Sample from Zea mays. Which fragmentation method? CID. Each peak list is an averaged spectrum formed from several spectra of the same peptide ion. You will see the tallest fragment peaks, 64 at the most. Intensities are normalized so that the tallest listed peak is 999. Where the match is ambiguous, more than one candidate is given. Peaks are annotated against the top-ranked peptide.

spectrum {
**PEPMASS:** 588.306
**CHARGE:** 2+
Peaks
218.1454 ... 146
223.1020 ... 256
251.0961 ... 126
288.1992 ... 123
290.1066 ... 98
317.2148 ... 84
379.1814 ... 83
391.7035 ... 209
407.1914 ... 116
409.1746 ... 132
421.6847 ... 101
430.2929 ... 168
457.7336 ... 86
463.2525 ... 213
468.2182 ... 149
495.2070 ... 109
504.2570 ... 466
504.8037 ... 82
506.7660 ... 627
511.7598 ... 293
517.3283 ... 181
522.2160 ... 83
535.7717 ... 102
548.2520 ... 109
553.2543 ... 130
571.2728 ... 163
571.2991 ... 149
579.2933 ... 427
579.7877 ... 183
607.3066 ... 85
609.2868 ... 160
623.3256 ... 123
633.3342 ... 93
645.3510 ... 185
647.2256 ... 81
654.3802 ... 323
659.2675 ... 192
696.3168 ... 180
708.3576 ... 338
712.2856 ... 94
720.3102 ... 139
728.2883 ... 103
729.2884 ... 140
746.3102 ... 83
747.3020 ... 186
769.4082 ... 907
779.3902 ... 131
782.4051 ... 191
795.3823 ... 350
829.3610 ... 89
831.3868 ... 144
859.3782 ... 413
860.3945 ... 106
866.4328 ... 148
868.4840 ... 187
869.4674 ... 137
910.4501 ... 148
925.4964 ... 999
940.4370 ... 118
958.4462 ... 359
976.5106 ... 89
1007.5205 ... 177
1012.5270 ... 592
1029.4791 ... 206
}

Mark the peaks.
218.1454	y2
223.1020	a2
251.0961	b2
290.1066	b3-H2O
317.2148	y3
407.1914	b4
409.1746	int(GVDH)
430.2929	y4
463.2525	y9^2
506.7660	y10^2
517.3283	y5
522.2160	b5
579.2933	prec-H2O^2
579.7877	prec-NH3^2
654.3802	y6
659.2675	b6
728.2883	b7-H2O
746.3102	b7
769.4082	y7
831.3868	a8
859.3782	b8
860.3945	b8 13C
868.4840	y8
925.4964	y9
940.4370	b9-H2O
958.4462	b9
1012.5270	y10
1029.4791	b10

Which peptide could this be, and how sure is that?
* YSGVDHSLVAK | 0.99

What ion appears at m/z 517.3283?
m/z 517.3283 is assigned as y5, that is, the last 5 residues (SLVAK), charge 1+.